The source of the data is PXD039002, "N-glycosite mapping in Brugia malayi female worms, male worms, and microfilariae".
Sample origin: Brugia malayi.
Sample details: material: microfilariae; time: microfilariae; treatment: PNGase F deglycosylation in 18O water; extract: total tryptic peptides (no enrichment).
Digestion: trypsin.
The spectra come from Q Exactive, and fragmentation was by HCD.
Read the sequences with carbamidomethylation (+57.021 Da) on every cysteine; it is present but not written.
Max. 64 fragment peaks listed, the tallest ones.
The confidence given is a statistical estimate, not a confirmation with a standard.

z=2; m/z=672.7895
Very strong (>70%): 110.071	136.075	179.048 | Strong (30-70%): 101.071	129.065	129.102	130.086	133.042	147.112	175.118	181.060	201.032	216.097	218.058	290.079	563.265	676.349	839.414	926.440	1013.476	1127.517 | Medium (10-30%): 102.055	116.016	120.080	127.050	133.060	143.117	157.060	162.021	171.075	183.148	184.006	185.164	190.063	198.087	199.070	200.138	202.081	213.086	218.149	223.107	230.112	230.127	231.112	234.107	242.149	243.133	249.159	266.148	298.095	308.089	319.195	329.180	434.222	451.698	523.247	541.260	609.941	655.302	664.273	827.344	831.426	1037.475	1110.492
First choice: GCNSSYLEDTAK
Confidence in the match: 99%
Mods: only the fixed ones
Formula: C54H85N15O23S
Calculated monoisotopic mass: 1343.5663 Da
Share of listed intensity explained: 40%
Cleavages seen: 10 of 11
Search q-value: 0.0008
Residues the ladder does not order: G1-C2
Peak assignments: y1 = 147.112; y2 = 218.149; y3 = 319.195; y4 = 434.222; y5 = 563.265; y6 = 676.349; y7 = 839.414; y8 = 926.440; y9 = 1013.476; y10 = 1127.517; b2 = 218.058; y1-H2O = 129.102; y1-NH3 = 130.086; y2-H2O = 200.138; y10-NH3 = 1110.492; a2 = 190.063; prec-NH3++ = 664.273; immonium E = 102.055; immonium C(cam) = 133.042; immonium Y = 136.075